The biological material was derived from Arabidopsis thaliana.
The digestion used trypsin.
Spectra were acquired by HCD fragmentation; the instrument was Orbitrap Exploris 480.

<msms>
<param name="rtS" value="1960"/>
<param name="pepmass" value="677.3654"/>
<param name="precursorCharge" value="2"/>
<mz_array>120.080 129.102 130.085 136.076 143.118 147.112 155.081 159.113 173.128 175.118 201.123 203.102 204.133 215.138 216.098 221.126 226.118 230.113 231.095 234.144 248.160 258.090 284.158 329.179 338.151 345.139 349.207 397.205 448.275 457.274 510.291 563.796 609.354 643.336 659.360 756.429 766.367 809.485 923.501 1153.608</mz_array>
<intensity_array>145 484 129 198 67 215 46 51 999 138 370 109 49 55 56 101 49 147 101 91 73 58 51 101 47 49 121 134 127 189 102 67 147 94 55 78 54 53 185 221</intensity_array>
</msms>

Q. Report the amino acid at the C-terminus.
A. K (lysine).

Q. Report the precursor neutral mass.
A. 1352.716 Da. Working: subtract the proton mass 1.00728 from the m/z, then multiply by 2.

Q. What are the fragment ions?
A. y1 +K (147.112), y2 +S (234.144), y3 +Y (397.205), y4 +I (510.291), y5 +V (609.354), y10 (1153.608), b2 +TV (201.123), y1-H2O (129.102), y1-NH3 (130.085), b3-H2O (284.158), a2 (173.128), internal TE-CO (203.102), internal NT (216.098), internal TE (231.095), internal TEN (345.139), imm Y (136.076)

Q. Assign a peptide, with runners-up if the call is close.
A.
#1 TVTENTVVIYSK 0.99

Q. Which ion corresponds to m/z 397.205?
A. The peak at m/z 397.205 is assigned to y3, which represents the last 3 residues (YSK), charge 1+.

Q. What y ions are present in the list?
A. y1, y2, y3, y4, y5 and y10.